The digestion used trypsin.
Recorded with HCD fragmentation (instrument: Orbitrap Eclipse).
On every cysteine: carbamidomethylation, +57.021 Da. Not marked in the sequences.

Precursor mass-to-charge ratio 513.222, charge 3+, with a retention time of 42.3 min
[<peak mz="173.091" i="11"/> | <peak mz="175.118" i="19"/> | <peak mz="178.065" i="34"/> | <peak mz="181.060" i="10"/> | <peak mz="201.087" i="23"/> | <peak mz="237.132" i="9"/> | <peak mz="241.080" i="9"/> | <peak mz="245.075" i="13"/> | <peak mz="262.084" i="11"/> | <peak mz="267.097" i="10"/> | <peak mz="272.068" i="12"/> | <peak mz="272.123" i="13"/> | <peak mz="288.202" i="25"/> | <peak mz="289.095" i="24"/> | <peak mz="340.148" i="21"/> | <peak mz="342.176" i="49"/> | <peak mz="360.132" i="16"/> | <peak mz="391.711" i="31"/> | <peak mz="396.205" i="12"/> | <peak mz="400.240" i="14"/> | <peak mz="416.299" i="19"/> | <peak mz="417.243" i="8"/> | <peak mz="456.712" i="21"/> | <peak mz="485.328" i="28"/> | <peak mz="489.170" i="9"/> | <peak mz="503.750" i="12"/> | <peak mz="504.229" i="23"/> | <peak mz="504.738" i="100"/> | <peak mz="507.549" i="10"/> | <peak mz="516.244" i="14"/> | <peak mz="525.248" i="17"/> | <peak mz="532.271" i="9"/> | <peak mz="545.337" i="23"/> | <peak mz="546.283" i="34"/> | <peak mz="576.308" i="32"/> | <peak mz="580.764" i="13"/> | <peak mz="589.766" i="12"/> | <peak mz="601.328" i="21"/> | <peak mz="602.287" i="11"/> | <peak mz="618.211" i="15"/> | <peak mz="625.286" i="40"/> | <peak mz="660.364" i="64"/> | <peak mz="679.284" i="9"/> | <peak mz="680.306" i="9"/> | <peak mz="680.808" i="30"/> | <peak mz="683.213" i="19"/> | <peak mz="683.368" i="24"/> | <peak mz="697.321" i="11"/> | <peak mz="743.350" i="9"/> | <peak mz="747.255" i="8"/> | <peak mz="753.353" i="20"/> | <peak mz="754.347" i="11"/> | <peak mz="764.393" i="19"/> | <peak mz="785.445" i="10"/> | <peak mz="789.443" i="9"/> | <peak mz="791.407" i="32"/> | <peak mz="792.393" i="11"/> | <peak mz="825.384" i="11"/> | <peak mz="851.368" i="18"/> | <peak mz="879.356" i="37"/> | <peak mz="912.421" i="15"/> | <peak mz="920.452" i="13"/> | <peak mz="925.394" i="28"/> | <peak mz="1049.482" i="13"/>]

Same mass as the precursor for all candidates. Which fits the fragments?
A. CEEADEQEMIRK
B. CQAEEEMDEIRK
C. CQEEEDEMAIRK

Option B, CQAEEEMDEIRK.

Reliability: near certain
Peak annotations: b2-NH3 at 272.068; b2 at 289.095; b3 at 360.132; y6++ at 396.205; y3 at 416.299; b4 at 489.170; prec-NH3+++ at 507.549; y8-H2O++ at 516.244; y8++ at 525.248; y4 at 545.337; y9-H2O++ at 580.764; y9++ at 589.766; b5 at 618.211; y10++ at 625.286; y5 at 660.364; y11-H2O++ at 680.306; y11-NH3++ at 680.808; b6 at 747.255; y6 at 791.407; y7 at 920.452; y8 at 1049.482